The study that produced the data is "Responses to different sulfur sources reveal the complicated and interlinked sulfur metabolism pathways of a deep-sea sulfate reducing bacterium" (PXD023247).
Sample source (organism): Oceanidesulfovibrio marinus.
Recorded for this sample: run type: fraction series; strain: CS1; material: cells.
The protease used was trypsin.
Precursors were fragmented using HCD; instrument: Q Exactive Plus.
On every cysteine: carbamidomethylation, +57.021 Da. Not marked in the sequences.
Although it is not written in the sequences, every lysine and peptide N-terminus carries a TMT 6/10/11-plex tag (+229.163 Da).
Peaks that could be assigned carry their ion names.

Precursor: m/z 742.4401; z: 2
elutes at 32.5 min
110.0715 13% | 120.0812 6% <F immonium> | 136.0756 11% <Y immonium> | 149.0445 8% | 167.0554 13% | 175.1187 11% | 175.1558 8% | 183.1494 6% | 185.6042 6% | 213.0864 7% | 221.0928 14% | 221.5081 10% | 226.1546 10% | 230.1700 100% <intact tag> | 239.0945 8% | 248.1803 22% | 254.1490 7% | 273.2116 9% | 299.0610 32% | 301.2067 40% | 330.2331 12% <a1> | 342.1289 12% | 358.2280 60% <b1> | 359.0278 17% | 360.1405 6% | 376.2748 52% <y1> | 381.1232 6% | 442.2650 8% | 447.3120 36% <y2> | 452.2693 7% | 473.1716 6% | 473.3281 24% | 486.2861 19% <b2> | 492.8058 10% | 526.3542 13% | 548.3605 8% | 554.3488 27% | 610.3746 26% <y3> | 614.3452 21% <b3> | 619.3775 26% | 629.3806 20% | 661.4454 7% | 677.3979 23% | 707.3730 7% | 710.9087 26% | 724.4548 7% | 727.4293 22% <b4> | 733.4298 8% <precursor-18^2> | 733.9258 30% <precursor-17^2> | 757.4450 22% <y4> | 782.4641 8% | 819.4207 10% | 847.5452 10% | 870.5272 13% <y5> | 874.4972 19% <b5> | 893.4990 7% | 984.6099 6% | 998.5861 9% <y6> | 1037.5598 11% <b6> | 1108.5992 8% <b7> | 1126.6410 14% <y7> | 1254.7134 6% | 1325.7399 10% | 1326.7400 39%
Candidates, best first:
  QQQLFYAK | high
Monoisotopic mass: 1482.8600 Da
Intensity explained: 46%
Bond coverage: 7 of 7
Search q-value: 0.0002
Protein: Class I SAM-dependent methyltransferase (E8L03_19545, A0ABX6NMW6)
Residues: 248-255
Order not shown by the fragments: none